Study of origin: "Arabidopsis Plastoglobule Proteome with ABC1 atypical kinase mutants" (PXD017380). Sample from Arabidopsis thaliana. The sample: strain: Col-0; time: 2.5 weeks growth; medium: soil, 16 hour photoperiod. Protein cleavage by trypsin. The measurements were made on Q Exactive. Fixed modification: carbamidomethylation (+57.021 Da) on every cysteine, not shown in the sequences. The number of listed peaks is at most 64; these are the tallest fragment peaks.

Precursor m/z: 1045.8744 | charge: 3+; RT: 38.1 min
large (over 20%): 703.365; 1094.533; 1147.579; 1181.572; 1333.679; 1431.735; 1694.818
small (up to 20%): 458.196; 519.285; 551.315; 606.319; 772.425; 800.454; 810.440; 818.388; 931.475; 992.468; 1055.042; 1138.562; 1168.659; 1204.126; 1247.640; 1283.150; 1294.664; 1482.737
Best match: ATTPVTASISVGDKLPDSTLSYLDPSTGDVK - 99%
Monoisotopic mass: 3134.5871 Da | Precursor mass error: +4.6 ppm | Share of listed intensity explained: 91% | Backbone bonds with an ion: 16 of 30 | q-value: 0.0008 | Protein: Peroxiredoxin-2E, chloroplastic (PRXIIE, Q949U7) | Position in protein: 65-95 | Organism: Arabidopsis thaliana | Specificity: one end was not made by the enzyme
Fragment ions: y5 at 519.285 | y6 at 606.319 | y7 at 703.365 | y8 at 818.388 | y9 at 931.475 | y10 at 1094.533 | y22-H2O^2+ at 1138.562 | y22^2+ at 1147.579 | y11 at 1181.572 | y23^2+ at 1204.126 | y24^2+ at 1247.640 | y25^2+ at 1283.150 | y12 at 1294.664 | y26^2+ at 1333.679 | y28^2+ at 1431.735 | y14 at 1482.737 | y16 at 1694.818